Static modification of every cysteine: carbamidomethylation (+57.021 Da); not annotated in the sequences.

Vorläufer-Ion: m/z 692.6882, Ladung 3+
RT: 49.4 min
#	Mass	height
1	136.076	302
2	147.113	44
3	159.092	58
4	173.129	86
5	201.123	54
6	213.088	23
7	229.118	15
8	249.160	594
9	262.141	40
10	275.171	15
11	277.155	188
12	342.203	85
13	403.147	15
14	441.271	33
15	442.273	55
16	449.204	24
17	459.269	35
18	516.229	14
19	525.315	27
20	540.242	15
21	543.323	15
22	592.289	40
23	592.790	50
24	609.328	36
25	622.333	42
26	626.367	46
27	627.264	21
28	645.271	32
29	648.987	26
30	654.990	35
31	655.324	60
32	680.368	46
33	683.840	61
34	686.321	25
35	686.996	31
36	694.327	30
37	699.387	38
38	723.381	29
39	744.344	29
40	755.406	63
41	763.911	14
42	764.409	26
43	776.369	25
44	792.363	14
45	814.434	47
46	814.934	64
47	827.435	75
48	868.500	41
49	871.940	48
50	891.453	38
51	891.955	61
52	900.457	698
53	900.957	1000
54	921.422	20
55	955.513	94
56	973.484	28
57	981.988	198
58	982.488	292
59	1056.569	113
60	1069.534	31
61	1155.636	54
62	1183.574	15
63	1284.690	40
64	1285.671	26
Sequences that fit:
#1 LYGDTELEVTSLETHLQK - 99%
Molecular formula: C91H146N22O33
Precursor mass error: +0.2 ppm
Protein match: Receptor-type tyrosine-protein phosphatase alpha (PTPRA, P18433)
Precursor neutral mass: 2075.043 Da
Residues the ladder does not order: S11-L12, H15-L16
Marked peaks: 147.113 [y1]; 275.171 [y2]; 525.315 [y4]; 626.367 [y5]; 755.406 [y6]; 955.513 [y8]; 1056.569 [y9]; 1155.636 [y10]; 1284.690 [y11]; 699.387 [y12++]; 763.911 [y13++]; 814.434 [y14++]; 871.940 [y15++]; 900.457 [y16++]; 981.988 [y17++]; 654.990 [y17+++]; 277.155 [b2]; 449.204 [b4]; 921.422 [b8]; 891.453 [y16-H2O++]; 973.484 [y17-NH3++]; 249.160 [a2]; 173.129 [VT-CO internal]; 201.123 [VT internal]; 229.118 [EV internal]; 342.203 [LEV internal]; 403.147 [GDTE internal]; 136.076 [Imm-Y]; 655.324 [y17+++ iso1]; 814.934 [y14++ iso1]; 891.955 [y16-H2O++ iso1]; 900.957 [y16++ iso1]; 982.488 [y17++ iso1]

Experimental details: Organism: Homo sapiens. Spectra were acquired by HCD fragmentation.